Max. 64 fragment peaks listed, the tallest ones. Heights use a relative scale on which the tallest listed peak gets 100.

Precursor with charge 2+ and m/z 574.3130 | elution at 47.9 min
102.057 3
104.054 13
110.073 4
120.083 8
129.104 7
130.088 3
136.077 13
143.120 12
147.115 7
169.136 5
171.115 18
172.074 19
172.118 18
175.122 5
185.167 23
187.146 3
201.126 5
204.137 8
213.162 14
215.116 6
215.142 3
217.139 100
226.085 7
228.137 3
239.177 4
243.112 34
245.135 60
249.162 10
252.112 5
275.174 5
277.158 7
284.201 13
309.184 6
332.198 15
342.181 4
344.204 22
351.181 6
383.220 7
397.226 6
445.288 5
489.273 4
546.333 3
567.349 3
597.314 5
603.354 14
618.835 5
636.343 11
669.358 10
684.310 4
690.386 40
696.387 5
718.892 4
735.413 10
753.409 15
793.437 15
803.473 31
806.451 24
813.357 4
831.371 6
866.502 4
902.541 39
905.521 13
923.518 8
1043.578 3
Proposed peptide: NGAVAVFNLDK (probable, 90%)
Modified residues: none; Chemical formula: C51H82N14O16; Theoretical neutral mass: 1146.6033 Da; Error: +7.1 ppm; Cleavages seen: 7 of 10; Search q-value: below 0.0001; Order not fixed by the main ion series: N1-G2, N8-D10
Peak assignments:
147.115: y1
489.273: y4
636.343: y5
735.413: y6
806.451: y7
905.521: y8
172.074: b2
243.112: b3
342.181: b4
129.104: y1-H2O
130.088: y1-NH3
226.085: b3-NH3
215.116: a3
120.083: imm F
Looks chimeric with: MIVLSGTIGAGK, charge 2, m/z 573.84; its peaks: y2 204.137, b2 245.135, y3 275.174, y4 332.198, b3 344.204, y6 546.333, y7 603.354, y8 690.386, y9 803.473, y10 902.541

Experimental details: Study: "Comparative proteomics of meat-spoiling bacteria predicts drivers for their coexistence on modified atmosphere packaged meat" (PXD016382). Sample conditions: material: bacterial cells; medium: meat simulation medium; time: exponential growth phase. For digestion, trypsin was used. Instrument used: Q Exactive HF-X. Fragmentation used: HCD.